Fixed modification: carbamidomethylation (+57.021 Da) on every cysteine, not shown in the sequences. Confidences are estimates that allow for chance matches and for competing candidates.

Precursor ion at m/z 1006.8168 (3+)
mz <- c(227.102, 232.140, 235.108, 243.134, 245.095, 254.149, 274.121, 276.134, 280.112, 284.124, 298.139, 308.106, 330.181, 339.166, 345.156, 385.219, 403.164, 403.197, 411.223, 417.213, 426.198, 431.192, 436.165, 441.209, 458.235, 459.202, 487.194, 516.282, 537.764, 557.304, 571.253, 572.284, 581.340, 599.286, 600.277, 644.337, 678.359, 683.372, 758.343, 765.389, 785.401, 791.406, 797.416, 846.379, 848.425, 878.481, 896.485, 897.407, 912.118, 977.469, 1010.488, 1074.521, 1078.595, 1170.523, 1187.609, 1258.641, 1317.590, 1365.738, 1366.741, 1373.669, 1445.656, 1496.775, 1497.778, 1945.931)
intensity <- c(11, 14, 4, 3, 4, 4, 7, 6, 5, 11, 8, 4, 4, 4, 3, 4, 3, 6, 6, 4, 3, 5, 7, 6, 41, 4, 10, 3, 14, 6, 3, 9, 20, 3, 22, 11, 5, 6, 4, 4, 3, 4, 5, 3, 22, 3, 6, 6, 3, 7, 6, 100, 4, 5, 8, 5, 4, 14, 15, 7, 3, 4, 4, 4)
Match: YEGHIPAELCFQSLDALPEGFSVPEGR, 0.99
Elemental formula: C135H200N34O43S; Neutral mass: 3017.429 Da; Stretches of unproven order: Y1-H4, P6-E8, S13-L14, P24-E25, G26-R27
Ions assigned:
ion	m/z
PE internal	227.102
y2+	232.140
FS internal	235.108
EL internal	243.134
LC internal	274.121
FQ internal	276.134
CF-CO internal	280.112
PEG internal	284.124
PAE internal	298.139
CF internal	308.106
ELC internal	403.164
IPAE internal	411.223
PEGF internal	431.192
CFQ internal	436.165
y4-NH3+	441.209
y4+	458.235
b4+	487.194
y10++	537.764
y5+	557.304
PAELC internal	571.253
a5+	572.284
b5+	600.277
y6+	644.337
y7+	791.406
y8+	848.425
b8+	897.407
y9+	977.469
b9+	1010.488
y10+	1074.521
b10+	1170.523
y11+	1187.609
y12+	1258.641
b11+	1317.590
y13+	1373.669
b12+	1445.656

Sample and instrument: The enzyme used for digestion was trypsin. Fragment spectra were generated by HCD and measured on Q Exactive.